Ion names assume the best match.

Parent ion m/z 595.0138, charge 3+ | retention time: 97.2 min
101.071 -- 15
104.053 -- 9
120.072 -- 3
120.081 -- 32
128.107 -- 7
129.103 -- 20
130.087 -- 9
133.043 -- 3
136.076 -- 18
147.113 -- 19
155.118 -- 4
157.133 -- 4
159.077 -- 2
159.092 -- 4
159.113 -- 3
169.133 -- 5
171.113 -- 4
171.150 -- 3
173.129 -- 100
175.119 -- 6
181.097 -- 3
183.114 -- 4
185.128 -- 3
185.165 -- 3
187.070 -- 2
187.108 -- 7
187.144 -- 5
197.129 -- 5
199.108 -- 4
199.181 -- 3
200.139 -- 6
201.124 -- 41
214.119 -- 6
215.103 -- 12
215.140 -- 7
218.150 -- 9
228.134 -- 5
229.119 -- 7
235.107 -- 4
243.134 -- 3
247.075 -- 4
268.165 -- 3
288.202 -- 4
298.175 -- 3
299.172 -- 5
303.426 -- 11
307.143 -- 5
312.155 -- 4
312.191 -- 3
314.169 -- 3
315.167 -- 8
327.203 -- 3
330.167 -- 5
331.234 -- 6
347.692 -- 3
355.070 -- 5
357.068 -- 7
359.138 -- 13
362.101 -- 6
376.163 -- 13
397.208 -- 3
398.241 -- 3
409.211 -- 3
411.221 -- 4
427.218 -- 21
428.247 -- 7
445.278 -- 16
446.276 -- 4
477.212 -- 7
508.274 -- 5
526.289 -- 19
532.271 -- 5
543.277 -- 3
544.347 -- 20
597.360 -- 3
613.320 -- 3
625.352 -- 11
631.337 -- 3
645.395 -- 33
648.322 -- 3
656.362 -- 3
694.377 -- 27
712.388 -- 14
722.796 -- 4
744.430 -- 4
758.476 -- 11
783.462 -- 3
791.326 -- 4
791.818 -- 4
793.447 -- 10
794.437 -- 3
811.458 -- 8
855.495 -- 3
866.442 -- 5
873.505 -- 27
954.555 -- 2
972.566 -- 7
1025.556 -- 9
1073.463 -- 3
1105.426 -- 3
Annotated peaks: 147.11 -> y1 | 218.15 -> y2 | 331.23 -> y3 | 445.28 -> y4 | 544.35 -> y5 | 645.40 -> y6 | 758.48 -> y7 | 873.51 -> y8 | 972.57 -> y9 | 197.13 -> b2 | 298.18 -> b3 | 526.29 -> b5 | 625.35 -> b6 | 712.39 -> b7 | 811.46 -> b8 | 1025.56 -> b10 | 129.10 -> y1-H2O | 130.09 -> y1-NH3 | 200.14 -> y2-H2O | 201.12 -> y2-NH3 | 428.25 -> y4-NH3 | 855.50 -> y8-H2O | 954.56 -> y9-H2O | 508.27 -> b5-H2O | 694.38 -> b7-H2O | 793.45 -> b8-H2O | 169.13 -> a2 | 597.36 -> a6 | 783.46 -> a8 | 299.17 -> internal NLA | 312.16 -> internal TLD-H2O | 312.19 -> internal PTL | 314.17 -> internal VVD | 315.17 -> internal TVN | 327.20 -> internal VNL | 330.17 -> internal TLD | 398.24 -> internal VNLA | 427.22 -> internal PTLD | 613.32 -> internal PTLDVS
Assignment: VPTLDVSVVDLTVNLAK, probability 99%
Chemical formula: C80H139N19O26; Bond coverage: 14 of 16; Residues whose order the peaks leave open: V1-P2, L4-D5

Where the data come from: Protein cleavage by trypsin. The peptide ions were fragmented by HCD.